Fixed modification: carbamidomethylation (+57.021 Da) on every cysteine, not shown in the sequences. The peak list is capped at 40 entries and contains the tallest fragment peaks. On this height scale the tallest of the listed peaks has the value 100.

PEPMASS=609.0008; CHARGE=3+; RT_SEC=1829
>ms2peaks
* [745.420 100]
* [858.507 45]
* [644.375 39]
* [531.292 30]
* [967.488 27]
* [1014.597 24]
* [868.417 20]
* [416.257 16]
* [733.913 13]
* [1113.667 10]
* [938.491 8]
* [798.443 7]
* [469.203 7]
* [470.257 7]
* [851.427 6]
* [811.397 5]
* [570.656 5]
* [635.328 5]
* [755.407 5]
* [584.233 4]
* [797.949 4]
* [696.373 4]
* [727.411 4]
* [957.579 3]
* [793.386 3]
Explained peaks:
469.203: b4
531.292: y4
570.656: y15+++
584.233: b5
644.375: y5
696.373: internal PQQDKV
727.411: y6-H2O
745.420: y6
793.386: b7-H2O
797.949: y14-H2O++
798.443: y14-NH3++
811.397: b7
858.507: y7
868.417: b8
957.579: y8
967.488: b9
1014.597: y9
1113.667: y10
Sequences that fit:
* DPQQDKVGVITIDQLR [99%]
Mods: none
Chemical formula: C78H133N23O27
Calculated mass: 1823.9741 Da
Cleavages seen: 10 of 15
Precursor neutral mass: 1823.981 Da
Residues the ladder does not order: P2-Q4, D13-R16

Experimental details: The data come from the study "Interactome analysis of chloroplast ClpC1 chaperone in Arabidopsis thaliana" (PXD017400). The biological source of the sample is Arabidopsis thaliana. Sample details: material: rosette leaf, StrepTactin affinity eluate. For digestion, trypsin was used. The peptides were measured on Q Exactive.